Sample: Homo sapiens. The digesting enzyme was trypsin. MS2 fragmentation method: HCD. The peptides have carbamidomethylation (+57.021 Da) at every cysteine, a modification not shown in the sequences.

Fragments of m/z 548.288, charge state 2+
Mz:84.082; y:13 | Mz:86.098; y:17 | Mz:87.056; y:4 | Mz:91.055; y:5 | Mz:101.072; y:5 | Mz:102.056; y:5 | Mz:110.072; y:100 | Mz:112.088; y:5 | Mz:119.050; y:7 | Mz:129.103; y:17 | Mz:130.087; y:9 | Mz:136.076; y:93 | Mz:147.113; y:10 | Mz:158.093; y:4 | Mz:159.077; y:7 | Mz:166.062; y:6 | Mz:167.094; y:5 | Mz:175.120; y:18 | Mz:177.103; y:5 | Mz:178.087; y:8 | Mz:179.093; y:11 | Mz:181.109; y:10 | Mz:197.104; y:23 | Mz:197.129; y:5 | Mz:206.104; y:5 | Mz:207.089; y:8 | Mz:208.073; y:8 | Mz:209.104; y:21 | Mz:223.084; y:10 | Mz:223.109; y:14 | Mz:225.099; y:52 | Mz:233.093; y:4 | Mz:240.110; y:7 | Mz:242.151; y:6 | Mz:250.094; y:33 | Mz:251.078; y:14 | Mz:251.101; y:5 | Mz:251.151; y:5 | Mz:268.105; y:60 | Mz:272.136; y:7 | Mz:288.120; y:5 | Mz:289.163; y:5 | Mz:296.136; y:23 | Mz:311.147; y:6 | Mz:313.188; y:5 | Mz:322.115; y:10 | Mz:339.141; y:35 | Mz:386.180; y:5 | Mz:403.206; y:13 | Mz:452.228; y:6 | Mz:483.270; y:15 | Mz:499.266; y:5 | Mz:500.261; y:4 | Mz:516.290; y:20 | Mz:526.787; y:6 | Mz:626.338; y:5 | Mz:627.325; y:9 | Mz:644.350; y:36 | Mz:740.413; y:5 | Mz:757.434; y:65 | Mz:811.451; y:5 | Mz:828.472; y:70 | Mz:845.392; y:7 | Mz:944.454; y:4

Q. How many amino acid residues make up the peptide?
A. Peptide length = 9 residues.

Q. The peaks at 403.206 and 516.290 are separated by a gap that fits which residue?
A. With a residue mass of 113.084, leucine or isoleucine (L/I) matches the gap of 113.084.

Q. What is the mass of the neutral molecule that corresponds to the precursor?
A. 1094.561 Da, obtained as 2 × (m/z − 1.00728).

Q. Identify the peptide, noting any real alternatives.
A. [+43.0058]-SHALQLNNR
Probability correct: 0.99

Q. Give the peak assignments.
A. [(86.10, "L/I immonium"), (87.06, "N immonium"), (101.07, "Q immonium"), (110.07, "H immonium"), (112.09, "R-NH3 immonium"), (158.09, "y1-NH3"), (175.12, "y1"), (181.11, "internal-HA-CO"), (209.10, "internal-HA"), (240.11, "a2"), (242.15, "internal-LQ"), (250.09, "b2-H2O"), (268.11, "b2"), (272.14, "y2-NH3"), (289.16, "y2"), (311.15, "a3"), (313.19, "internal-ALQ"), (339.14, "b3"), (386.18, "y3-NH3"), (403.21, "y3"), (452.23, "b4"), (483.27, "y8++"), (499.27, "y4-NH3"), (516.29, "y4"), (627.33, "y5-NH3"), (644.35, "y5"), (740.41, "y6-NH3"), (757.43, "y6"), (811.45, "y7-NH3"), (828.47, "y7")]

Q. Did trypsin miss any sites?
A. None were missed.

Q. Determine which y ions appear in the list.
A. y1, y2, y3, y4, y5, y6, y7 and y8.

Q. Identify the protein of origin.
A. Complement C4-A (C4A, P0C0L4), residues 1341 to 1349; it is shared, with other genes numbering 1.

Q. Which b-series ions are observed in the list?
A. b2, b3 and b4.